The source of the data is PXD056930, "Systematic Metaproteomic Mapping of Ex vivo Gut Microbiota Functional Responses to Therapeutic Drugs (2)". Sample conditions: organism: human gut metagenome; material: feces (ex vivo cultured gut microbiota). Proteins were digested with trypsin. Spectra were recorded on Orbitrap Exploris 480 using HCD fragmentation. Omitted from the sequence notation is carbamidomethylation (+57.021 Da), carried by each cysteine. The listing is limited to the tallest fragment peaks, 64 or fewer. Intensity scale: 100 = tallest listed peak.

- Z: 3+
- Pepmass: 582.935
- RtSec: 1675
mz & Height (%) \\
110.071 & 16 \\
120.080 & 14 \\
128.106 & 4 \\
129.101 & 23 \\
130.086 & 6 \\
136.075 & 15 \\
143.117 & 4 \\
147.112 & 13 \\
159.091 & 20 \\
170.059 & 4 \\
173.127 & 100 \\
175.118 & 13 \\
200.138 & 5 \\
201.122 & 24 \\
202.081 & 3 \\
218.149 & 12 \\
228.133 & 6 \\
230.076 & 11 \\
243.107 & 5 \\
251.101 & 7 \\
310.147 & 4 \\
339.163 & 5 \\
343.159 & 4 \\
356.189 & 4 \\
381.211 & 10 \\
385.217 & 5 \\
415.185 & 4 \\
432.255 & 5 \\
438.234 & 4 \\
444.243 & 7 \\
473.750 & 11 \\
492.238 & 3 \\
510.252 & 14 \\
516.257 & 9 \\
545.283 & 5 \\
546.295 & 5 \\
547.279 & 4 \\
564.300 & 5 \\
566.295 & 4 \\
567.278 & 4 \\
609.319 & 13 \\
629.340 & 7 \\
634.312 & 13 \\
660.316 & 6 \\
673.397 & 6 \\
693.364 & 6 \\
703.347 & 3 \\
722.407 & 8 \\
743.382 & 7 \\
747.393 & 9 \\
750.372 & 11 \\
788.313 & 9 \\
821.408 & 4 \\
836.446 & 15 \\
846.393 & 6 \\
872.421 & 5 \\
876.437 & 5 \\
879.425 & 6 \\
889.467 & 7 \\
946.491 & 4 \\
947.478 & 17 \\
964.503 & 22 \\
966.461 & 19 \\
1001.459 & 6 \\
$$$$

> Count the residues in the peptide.
Residue count: 15.

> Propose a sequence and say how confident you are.
  ATHYEEGIWDTPEAK (near certain)

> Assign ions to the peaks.
| m/z | ion |
|---|---|
| 147.112 | y1 |
| 218.149 | y2 |
| 444.243 | y4 |
| 660.316 | y6 |
| 846.393 | y7 |
| 310.147 | b3 |
| 788.313 | b7 |
| 129.101 | y1-H2O |
| 130.086 | y1-NH3 |
| 200.138 | y2-H2O |
| 201.122 | y2-NH3 |
| 415.185 | y7-NH3²⁺ |
| 110.071 | H immonium |
| 136.075 | Y immonium |
| 159.091 | W immonium |

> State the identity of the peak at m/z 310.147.
m/z 310.147 is identified as b3, representing the first 3 residues (ATH), charge 1+.